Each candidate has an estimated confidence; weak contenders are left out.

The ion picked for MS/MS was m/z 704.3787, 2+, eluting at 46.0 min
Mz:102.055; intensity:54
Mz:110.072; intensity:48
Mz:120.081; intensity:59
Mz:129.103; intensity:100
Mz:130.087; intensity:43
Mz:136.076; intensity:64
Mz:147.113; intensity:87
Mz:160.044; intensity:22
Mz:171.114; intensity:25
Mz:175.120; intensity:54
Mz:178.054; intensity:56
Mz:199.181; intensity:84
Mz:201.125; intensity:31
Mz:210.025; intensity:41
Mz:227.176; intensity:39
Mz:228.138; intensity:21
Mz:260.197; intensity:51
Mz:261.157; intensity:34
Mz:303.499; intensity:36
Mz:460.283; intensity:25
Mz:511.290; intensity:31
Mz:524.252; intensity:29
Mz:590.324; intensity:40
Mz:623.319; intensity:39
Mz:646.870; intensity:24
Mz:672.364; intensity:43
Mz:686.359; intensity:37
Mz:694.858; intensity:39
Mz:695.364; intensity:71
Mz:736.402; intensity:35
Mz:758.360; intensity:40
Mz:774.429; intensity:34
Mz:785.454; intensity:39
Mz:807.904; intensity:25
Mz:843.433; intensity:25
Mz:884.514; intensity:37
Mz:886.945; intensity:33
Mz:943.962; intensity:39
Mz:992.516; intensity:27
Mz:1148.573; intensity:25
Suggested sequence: DIGTHVLPDAELK
Chance of being right: 0.99
Molecular formula: C62H102N16O21
Theoretical neutral mass: 1406.7405 Da
Precursor error: +1.6 ppm
Intensity explained: 52%
Assignments: imm E at 102.055; imm H at 110.072; y1-H2O at 129.103; y1-NH3 at 130.087; y1 at 147.113; int. IG at 171.114; a2 at 201.125; y2 at 260.197; y4 at 460.283; y9²⁺ at 511.290; b5 at 524.252; y11²⁺ at 590.324; b6 at 623.319; y12²⁺ at 646.870; y6 at 672.364; p-H2O²⁺ at 695.364; b7 at 736.402; y7 at 785.454; y8 at 884.514; b11 at 1148.573

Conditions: Biological source: Cohnella sp. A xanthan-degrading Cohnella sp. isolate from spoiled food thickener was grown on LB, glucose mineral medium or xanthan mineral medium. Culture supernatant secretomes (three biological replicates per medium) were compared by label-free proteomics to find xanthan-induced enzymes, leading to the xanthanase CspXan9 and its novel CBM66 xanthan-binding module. Experimental condition: strain: 56 VKM B-36720; genome: JAZDQE000000000; material: culture supernatant (secretome); extract: in-gel tryptic digest. Proteins were digested with trypsin. Tandem mass spectra were obtained on Q Exactive HF by means of HCD fragmentation.